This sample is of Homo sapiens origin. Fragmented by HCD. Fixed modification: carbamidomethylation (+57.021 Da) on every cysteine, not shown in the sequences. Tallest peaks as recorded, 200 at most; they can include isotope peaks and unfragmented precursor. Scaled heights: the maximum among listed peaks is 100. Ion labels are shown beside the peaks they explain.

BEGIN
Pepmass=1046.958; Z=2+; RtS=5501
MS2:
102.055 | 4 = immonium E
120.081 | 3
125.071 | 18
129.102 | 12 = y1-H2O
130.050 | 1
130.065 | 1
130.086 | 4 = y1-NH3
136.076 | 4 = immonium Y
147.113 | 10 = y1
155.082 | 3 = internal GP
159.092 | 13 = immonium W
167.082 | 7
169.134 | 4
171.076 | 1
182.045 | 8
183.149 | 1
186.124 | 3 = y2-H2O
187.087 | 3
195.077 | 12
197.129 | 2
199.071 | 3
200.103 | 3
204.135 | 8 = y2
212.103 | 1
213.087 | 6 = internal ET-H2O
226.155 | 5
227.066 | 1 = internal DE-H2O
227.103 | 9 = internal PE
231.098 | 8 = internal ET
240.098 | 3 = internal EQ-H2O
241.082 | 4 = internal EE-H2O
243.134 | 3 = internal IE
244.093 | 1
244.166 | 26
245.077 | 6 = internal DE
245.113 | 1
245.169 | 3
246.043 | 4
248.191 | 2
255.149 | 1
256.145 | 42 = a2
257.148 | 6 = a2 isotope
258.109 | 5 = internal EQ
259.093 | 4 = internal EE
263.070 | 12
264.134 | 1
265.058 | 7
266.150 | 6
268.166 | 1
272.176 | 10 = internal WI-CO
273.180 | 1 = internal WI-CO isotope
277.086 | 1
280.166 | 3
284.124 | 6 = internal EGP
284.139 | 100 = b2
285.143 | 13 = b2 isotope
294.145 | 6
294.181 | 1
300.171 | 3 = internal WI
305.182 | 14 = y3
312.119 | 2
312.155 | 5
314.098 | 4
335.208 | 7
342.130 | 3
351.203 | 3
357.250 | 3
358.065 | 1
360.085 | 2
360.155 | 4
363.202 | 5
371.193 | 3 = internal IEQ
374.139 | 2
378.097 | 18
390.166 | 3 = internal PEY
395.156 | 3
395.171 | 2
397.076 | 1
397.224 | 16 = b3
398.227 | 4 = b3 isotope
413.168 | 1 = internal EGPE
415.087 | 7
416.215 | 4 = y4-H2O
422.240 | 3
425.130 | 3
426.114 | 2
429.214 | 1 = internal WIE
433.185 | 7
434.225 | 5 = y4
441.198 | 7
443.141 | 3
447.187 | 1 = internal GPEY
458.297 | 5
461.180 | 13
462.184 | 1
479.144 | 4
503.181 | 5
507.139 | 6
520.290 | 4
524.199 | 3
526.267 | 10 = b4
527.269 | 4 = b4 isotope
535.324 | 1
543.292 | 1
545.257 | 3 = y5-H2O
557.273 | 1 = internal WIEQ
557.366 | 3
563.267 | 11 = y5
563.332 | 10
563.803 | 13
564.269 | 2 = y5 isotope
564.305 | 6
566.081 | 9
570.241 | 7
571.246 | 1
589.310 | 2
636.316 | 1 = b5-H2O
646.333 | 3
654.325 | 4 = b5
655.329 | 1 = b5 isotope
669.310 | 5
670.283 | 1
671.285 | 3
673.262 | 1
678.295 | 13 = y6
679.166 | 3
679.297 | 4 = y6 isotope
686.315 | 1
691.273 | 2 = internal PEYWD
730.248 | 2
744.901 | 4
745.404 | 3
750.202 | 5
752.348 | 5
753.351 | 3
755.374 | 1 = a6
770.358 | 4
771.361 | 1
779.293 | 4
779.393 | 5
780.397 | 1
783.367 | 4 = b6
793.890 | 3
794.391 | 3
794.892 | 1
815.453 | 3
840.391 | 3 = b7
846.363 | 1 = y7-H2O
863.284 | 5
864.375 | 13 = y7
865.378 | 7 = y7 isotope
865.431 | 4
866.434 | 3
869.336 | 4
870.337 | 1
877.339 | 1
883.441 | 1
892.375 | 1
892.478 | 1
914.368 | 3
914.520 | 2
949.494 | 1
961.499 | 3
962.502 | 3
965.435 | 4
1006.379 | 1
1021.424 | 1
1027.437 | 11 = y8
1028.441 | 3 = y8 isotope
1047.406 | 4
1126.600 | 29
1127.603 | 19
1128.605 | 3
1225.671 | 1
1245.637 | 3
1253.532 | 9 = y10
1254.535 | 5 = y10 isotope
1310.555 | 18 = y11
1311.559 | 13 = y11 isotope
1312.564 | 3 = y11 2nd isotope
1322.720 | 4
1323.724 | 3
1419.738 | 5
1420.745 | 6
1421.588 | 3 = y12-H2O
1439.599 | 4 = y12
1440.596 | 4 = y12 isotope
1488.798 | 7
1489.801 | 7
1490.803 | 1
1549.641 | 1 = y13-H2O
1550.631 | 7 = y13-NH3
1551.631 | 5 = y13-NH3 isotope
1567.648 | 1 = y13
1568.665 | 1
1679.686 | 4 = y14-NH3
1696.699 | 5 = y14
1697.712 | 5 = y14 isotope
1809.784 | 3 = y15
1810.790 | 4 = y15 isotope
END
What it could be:
1. PWIEQEGPEYWDEETGK [0.99]
Intensity explained: 50%; Bond coverage: 14 of 16; Precursor neutral mass: 2091.901 Da